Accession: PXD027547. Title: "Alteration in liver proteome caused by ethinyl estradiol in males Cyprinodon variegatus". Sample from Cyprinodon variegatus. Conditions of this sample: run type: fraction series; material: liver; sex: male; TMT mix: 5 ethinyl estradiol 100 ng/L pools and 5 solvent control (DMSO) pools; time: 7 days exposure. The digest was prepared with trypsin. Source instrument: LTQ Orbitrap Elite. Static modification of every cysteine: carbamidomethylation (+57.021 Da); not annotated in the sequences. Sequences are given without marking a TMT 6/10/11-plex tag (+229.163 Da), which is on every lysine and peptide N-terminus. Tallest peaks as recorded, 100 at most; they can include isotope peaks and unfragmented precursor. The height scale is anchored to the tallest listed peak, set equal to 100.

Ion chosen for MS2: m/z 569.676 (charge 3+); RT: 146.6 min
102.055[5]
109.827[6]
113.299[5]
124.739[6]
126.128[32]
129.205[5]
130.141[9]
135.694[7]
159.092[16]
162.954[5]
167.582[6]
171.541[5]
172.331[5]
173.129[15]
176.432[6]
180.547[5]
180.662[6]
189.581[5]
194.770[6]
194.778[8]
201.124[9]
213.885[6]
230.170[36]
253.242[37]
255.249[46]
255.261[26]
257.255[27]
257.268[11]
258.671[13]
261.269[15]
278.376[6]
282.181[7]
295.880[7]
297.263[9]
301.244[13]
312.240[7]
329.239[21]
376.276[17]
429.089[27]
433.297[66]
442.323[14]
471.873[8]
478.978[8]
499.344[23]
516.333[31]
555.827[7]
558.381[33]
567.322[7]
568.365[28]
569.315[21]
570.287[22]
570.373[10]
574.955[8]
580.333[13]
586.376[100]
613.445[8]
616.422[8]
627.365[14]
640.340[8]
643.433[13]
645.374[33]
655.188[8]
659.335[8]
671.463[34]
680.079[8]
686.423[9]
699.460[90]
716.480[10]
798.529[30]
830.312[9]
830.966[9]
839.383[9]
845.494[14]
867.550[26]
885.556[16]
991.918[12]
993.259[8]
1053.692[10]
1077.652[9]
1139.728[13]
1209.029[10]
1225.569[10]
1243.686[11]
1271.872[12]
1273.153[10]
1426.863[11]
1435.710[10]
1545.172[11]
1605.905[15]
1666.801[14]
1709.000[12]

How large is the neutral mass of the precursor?
1706.006 Da; that is (m/z − 1.00728) times 3.

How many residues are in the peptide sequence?
It has 12 residues.

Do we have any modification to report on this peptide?
Yes, the peptide is modified: oxidation on M10.

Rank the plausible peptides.
VLGSLVSLEM(ox)GK
Estimated confidence: 0.99

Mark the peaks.
imm E 102.055, reporter ion 126.128, reporter ion 130.141, whole tag 230.170, a1 301.244, b1 329.239, y1 376.276, y2 433.297, b2 442.323, b3 499.344, y3-CH4SO 516.333, a4 558.381, y3 580.333, b4 586.376, y4-CH4SO 645.374, a5 671.463, b5 699.460, b6 798.529, y6-CH4SO 845.494, b7-H2O 867.550, b7 885.556